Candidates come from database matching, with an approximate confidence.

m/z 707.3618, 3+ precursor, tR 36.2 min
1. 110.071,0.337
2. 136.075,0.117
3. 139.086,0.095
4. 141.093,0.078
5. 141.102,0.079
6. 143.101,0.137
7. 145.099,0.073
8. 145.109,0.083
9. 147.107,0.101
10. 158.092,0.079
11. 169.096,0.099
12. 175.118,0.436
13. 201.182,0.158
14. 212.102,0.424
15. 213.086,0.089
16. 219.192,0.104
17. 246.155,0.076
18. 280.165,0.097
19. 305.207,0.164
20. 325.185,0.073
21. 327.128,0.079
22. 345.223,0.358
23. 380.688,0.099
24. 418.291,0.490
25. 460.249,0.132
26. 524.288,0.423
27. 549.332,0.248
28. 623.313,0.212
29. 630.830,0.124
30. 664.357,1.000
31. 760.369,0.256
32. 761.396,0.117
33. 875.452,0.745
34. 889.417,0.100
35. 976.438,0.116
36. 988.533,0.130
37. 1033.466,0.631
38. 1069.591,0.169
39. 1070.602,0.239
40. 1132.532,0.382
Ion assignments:
b3	664.36
b5	875.45
y9	1033.47
b1	418.29
y1	175.12
PN internal	212.10
y10	1132.53
y3	345.22
imm H	110.07
y6	760.37
b2	549.33
y5	623.31
b7-18	1069.59
y4	460.25
b6	988.53
imm Y	136.08
y8	976.44
y7	889.42
y6^2	380.69
DP internal	213.09
DPN internal	327.13
y1-17	158.09
y2	246.16
PNI internal	325.19
Candidate: [iTRAQ8plex]-IMDPNIVGSEHYDVAR
Estimated confidence: 99%
PTMs: an iTRAQ 8-plex tag on the N-terminus
Mass error: -1.8 ppm
Backbone bonds with an ion: 14 of 15
Residues whose order the peaks leave open: P4-N5

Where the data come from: Enzyme used for proteolysis: trypsin. Instrument for these spectra: Q Exactive.